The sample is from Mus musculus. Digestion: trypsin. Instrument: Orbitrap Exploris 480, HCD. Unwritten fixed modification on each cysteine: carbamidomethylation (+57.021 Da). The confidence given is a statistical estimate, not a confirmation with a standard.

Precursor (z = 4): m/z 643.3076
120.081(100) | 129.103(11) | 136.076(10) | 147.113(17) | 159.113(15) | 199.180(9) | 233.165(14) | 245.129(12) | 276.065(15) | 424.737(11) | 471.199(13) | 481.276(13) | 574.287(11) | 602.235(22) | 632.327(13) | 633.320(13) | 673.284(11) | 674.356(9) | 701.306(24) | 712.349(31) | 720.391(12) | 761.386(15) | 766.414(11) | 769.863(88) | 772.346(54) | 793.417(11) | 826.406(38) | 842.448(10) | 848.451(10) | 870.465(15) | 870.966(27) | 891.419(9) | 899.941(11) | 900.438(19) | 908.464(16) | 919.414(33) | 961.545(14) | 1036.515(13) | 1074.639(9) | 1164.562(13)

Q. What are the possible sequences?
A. FDHAMVAFLDCVQQFKEEVEK
Probability: 99%

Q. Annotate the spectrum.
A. immonium F = 120.081, y12 2+ = 769.863, b7 = 772.346, y13 2+ = 826.406, b8 = 919.414, y11 2+ = 712.349, b6 = 701.306, b5 = 602.235, y14 2+ 13C = 900.438, y1 = 147.113, y7 = 908.464, DC internal = 276.065, y10 2+ = 632.327, y5 = 633.320, b4 = 471.199, y8 = 1036.515, y14 2+ = 899.941, y9-NH3 2+ = 574.287, y1-H2O = 129.103, y14-NH3 2+ = 891.419

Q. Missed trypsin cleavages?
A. Cleavage did not occur after K16; the total is 1.